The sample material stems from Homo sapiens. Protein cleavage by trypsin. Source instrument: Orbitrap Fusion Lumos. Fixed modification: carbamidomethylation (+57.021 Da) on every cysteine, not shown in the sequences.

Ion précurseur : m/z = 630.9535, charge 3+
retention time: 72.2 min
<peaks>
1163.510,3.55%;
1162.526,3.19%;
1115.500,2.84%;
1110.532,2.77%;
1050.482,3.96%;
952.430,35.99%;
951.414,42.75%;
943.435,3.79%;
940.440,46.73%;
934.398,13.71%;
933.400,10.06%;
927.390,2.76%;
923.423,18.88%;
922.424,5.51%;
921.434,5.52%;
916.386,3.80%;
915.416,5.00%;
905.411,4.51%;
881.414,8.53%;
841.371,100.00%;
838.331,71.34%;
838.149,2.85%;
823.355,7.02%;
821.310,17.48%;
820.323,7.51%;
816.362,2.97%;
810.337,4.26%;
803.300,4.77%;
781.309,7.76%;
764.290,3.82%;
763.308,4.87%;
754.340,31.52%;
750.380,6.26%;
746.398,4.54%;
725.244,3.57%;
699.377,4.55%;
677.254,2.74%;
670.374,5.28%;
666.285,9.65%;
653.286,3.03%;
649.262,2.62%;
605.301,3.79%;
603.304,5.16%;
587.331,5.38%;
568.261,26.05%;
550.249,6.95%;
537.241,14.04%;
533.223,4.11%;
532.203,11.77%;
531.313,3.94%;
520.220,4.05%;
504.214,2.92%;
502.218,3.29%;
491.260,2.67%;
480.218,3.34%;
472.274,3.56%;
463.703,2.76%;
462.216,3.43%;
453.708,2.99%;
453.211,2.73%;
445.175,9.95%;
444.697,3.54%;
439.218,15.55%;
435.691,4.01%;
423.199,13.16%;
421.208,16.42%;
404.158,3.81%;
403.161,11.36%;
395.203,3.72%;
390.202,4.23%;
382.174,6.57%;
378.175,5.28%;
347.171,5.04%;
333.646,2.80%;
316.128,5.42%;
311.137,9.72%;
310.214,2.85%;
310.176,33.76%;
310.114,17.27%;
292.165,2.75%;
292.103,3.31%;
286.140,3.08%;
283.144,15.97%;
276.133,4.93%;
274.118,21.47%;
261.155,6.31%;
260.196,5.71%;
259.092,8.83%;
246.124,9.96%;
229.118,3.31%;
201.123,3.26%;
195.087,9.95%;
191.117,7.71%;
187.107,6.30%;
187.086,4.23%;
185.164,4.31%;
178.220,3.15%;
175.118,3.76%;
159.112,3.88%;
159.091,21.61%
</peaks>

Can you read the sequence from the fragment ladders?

From precursor m/z 630.9535 and charge 3+, the neutral mass comes to 1889.839 Da.

Start at 19.018 (water plus a proton) and follow the y series from the C-terminus:
y2 310.176: +291.158 = possibly K + Y (order not shown)
y3 439.218: +129.042 = E
y4 568.261: +129.043 = E
y5 754.340: +186.079 = W
y6 841.371: +87.031 = S
y7 940.440: +99.069 = V
Step from the final y ion to the whole peptide (MH+): 950.41 = a gap of unknown composition

Beginning at a proton (1.007), read the b ions from the N-terminus:
b2 195.087: +194.080 = possibly G + H (order not shown)
b3 310.114: +115.027 = D
b4 423.199: +113.085 = L/I
b5 537.241: +114.042 = N
b6 666.285: +129.044 = E
b7 781.309: +115.024 = D
b8 838.331: +57.022 = G
b9 951.414: +113.083 = L/I
b10 1050.482: +99.068 = V

From these steps alone: (194.080 Da)DLNEDGLVSWEE(291.158 Da). L stands for leucine or isoleucine, which have the same mass.

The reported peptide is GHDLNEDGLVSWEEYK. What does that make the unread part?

The gap of 194.080 is GH, calculated 194.080.
The gap of 291.158 is YK, calculated 291.158.
The whole peptide comes to 1889.843 Da, against 1889.839 measured.

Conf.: 0.99
Assigned peaks: 159.09 Imm-W, 159.11 int VS-CO, 187.11 int VS, 195.09 b2, 201.12 int DL-CO, 229.12 int DL, 246.12 int SW-CO, 259.09 int EE, 274.12 int SW, 286.14 int DGL, 292.10 b3-H2O, 292.17 y2-H2O, 310.11 b3, 310.18 y2, 316.13 int WE, 333.65 b6++, 395.20 a4, 403.16 int SWE, 421.21 y3-H2O, 423.20 b4, 439.22 y3, 480.22 int HDLN, 520.22 b5-NH3, 532.20 int SWEE, 537.24 b5, 550.25 y4-H2O, 568.26 y4, 649.26 b6-NH3, 666.29 b6, 754.34 y5, 764.29 b7-NH3, 781.31 b7, 810.34 a8, 820.32 b8-H2O, 821.31 b8-NH3, 823.36 y6-H2O, 838.33 b8, 841.37 y6, 922.42 y7-H2O, 923.42 a9, 933.40 b9-H2O, 940.44 y7, 951.41 b9, 1050.48 b10